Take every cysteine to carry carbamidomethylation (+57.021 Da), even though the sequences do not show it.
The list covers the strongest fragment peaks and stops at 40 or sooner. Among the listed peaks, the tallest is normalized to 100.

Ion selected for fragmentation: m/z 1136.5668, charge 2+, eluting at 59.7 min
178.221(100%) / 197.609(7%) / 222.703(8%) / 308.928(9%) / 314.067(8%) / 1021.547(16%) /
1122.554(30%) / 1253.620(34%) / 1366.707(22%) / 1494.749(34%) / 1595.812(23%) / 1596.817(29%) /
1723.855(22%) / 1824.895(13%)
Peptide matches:
- ATQFTGATGAIMTTETTK[+114.0429]TAR | probable
Cleavages seen: 8 of 20 | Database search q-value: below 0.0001 | Order taken from the database: A1-F4, G6-A7, G9-A10, T14-R21
Ions assigned: y8 at 1021.55 | y9 at 1122.55 | y10 at 1253.62 | y11 at 1366.71 | y13 at 1494.75 | y14 at 1595.81 | y14 iso1 at 1596.82 | y16 at 1723.86 | y17 at 1824.90

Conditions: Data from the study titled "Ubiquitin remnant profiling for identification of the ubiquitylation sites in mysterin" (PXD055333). Derived from Homo sapiens. Experimental condition: strain: HEK293T; material: cells; extract: K-ε-GG ubiquitin remnant peptide enrichment. The proteins were cleaved with trypsin. Run on Orbitrap Fusion Lumos, fragmented with HCD.